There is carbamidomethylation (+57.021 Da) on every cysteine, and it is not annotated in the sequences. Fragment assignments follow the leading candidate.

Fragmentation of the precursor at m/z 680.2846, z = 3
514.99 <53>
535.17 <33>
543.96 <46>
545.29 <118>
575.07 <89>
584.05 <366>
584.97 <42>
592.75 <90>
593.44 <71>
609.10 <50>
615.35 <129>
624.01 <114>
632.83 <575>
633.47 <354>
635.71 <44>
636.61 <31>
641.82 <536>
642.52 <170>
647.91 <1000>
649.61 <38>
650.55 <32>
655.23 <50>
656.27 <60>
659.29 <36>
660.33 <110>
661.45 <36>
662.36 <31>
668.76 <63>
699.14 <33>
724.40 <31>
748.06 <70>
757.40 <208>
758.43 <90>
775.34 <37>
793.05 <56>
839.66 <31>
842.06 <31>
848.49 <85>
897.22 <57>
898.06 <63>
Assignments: {"545.29": "y4", "584.05": "y9++ or y10-H3PO4++", "592.75": "b10-H3PO4++", "624.01": "y10-H2O++", "632.83": "y10++", "641.82": "b10++", "647.91": "prec-H3PO4+++", "660.33": "y5", "661.45": "y5 iso1", "757.40": "y6", "758.43": "y6 iso1", "775.34": "b6"}
What it could be:
* VQEHNS[+79.9663]PRSS[+79.9663]PDLQER 80%
* VQEHNS[+79.9663]PRS[+79.9663]SPDLQER 20%
Positional isomers that this scan does not fully resolve.
Measured neutral mass: 2037.832 Da

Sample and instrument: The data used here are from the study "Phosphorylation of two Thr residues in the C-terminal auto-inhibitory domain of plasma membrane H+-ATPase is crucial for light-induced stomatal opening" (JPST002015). Derived from Arabidopsis thaliana. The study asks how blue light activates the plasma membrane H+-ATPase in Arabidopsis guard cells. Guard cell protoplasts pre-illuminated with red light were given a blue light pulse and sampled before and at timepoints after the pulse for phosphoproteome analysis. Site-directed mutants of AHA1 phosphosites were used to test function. The sample: material: guard cell protoplasts; extract: phosphopeptides (HAMMOC enrichment). Peptides were produced with trypsin as the protease. For these measurements the instrument was LTQ Orbitrap. The fragment scans are low resolution (about ±0.5 m/z).